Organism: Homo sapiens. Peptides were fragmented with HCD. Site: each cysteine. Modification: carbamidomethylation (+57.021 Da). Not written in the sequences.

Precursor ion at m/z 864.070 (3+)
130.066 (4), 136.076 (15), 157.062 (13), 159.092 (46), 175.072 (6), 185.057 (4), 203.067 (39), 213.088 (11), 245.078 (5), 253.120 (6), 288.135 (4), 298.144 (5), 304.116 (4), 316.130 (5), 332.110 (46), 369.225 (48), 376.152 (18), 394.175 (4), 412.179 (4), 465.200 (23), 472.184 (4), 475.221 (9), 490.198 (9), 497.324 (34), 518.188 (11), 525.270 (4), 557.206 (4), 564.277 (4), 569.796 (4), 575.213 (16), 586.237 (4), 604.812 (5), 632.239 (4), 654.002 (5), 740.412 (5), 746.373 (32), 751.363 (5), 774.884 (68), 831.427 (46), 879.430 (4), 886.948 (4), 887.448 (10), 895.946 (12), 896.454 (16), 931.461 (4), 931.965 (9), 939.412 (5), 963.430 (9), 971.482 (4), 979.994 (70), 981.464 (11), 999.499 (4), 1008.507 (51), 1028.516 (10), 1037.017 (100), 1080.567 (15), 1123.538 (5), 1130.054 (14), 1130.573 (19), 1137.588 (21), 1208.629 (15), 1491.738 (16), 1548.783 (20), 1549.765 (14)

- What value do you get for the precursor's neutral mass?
  2589.188 Da = 3 × (m/z − 1.00728).

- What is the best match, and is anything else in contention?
  1) SDEWGGPAELGPGEAGPGWQDKPPR | confident, 99%

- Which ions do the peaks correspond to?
  159.092 [W immonium], 175.072 [a2], 185.057 [b2-18], 203.067 [b2], 245.078 [internal DE], 288.135 [internal EW-28], 298.144 [internal PAE], 304.116 [a3], 316.130 [internal EW], 332.110 [b3], 369.225 [y3], 490.198 [a4], 497.324 [y4], 518.188 [b4], 557.206 [b5-18], 575.213 [b5], 604.812 [y11^2+], 632.239 [b6], 740.412 [y6], 746.373 [y14^2+], 774.884 [y15^2+], 831.427 [y16^2+], 886.948 [y17-18^2+], 895.946 [y17^2+], 896.454 [y17^2+ M+1], 931.461 [y18^2+], 931.965 [y18^2+ M+1], 971.482 [y19-17^2+], 979.994 [y19^2+], 999.499 [y20-18^2+], 1008.507 [y20^2+], 1028.516 [y21-17^2+], 1037.017 [y21^2+], 1080.567 [y9], 1130.054 [y22^2+], 1137.588 [y10], 1208.629 [y11], 1491.738 [y14]